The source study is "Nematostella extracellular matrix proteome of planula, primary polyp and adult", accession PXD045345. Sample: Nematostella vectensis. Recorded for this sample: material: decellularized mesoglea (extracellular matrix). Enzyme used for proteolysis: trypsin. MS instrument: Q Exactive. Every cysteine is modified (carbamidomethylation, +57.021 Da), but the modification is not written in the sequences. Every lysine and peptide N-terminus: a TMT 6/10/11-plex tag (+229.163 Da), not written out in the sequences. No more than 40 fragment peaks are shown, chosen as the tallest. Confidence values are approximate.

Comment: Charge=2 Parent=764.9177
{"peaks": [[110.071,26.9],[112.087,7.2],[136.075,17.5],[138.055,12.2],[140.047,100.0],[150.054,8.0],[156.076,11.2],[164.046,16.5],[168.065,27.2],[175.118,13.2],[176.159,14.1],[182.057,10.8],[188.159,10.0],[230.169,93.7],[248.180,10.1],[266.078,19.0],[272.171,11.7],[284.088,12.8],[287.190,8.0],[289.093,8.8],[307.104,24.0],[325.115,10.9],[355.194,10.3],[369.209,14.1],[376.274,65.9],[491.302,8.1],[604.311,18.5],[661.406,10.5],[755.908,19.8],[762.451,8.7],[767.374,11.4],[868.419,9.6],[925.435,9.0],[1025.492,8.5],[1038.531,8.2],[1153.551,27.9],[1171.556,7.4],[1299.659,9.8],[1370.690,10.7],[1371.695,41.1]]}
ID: GTSEYTGLDK
Est. probability: 99%
Mods: only the fixed ones; Theoretical neutral mass: 1527.8186 Da; Error: +1.4 ppm; Explained intensity: 41%; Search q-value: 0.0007; Source protein: Sorting nexin (NEMVEDRAFT_v1g161158, A7RP73); Protein's organism: Nematostella vectensis; Residues whose order the peaks leave open: T2-E4
Fragment matches: 376.274 y1, 491.302 y2, 661.406 y4, 762.451 y5, 287.190 b1, 604.311 b4, 767.374 b5, 868.419 b6, 925.435 b7, 1038.531 b8, 1153.551 b9, 755.908 precursor-H2O 2+, 136.075 imm(Y), 230.169 whole tag